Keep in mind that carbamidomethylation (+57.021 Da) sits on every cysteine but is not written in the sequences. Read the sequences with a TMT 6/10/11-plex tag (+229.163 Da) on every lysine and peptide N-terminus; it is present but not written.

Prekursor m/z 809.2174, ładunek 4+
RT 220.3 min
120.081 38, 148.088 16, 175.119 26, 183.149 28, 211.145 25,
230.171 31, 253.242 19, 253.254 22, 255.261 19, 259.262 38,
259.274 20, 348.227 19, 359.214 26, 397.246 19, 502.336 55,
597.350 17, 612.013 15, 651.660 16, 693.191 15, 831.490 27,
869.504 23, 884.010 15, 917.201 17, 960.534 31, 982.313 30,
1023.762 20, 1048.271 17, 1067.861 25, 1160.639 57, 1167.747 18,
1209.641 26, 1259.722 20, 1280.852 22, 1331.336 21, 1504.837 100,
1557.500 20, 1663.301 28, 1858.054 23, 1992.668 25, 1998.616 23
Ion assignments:
  175.12 y1
  502.34 y4
  831.49 y7
  960.53 y8
  1160.64 y10
  1259.72 y11
  359.21 b1
  597.35 b7 2+
  1504.84 b10
  397.25 int(PLVS)
  120.08 imm(F)
  230.17 cleaved tag
Possible identities:
#1 EFAATSKPVDIFPLVSLETLDTILR [90%]
Calculated monoisotopic mass: 3232.8365 Da; Precursor mass error: +1.2 ppm; Explained intensity: 42%; Backbone bonds with an ion: 9 of 24; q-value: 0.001; Protein match: Cytochrome P450, family 4 (MGAL_10B083443, A0A8B6D0A1); Residues: 383-407; Species: Mytilus galloprovincialis; Residues whose order the peaks leave open: F2-K7, P8-D10, I11-L14, S16-L17, T19-D21, T22-L24

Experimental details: Sampled organism(s): Mytilus galloprovincialis. The sample: material: oocytes; multiplexed conditions: seawater control, DMSO 1.5 M, ethylene glycol 1.5 M, each cryoprotectant with flash freezing or monitored slow freezing; fraction: 7. enzyme=trypsin. Measured on LTQ Orbitrap Elite.